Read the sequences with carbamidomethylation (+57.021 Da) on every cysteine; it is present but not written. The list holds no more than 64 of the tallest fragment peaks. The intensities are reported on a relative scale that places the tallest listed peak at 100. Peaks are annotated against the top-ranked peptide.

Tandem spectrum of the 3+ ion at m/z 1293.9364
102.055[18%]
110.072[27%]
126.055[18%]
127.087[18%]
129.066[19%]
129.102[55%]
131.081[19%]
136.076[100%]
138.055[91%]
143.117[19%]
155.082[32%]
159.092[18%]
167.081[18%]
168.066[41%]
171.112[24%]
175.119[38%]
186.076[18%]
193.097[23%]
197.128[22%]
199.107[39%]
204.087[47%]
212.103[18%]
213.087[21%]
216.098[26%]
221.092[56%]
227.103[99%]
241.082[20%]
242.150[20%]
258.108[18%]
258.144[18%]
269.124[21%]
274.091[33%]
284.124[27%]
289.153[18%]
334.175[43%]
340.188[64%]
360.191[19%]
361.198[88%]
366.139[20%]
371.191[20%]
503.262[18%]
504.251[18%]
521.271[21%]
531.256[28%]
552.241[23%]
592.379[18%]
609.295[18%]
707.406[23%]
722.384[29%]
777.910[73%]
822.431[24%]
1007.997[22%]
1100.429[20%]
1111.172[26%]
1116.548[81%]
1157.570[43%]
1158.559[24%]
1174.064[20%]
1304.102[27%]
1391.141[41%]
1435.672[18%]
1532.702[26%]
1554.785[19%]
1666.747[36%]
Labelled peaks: 175.119 y1 +R, 361.198 y2 +W, 1157.570 y12, 777.910 y16++, 1116.548 y22++, 1174.064 y23++ +D, 221.092 b2 +YG, 334.175 b3 +L, 531.256 b6-H2O, 193.097 a2, 212.103 int PGG, 216.098 int AGS, 242.150 int GLA, 269.124 int PGGG, 284.124 int PGE, 102.055 imm E, 136.076 imm Y, 159.092 imm W
Rank 1: YGLAGSPGGGPGESSCVDAFALCDALGRPAAAGVGSGEWR
Reliability: 60%
Other contenders: something else (40%)
Precursor neutral mass: 3878.787 Da

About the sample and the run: The sample material stems from Homo sapiens. Experimental condition: strain: HUVEC (primary human umbilical vein endothelial cells); material: endothelial cells; treatment: interleukin 1-beta; extract: cytoplasmic fraction; method: Q Exactive, data-dependent acquisition, label-free. The enzyme used for digestion was trypsin. Fragmentation: HCD.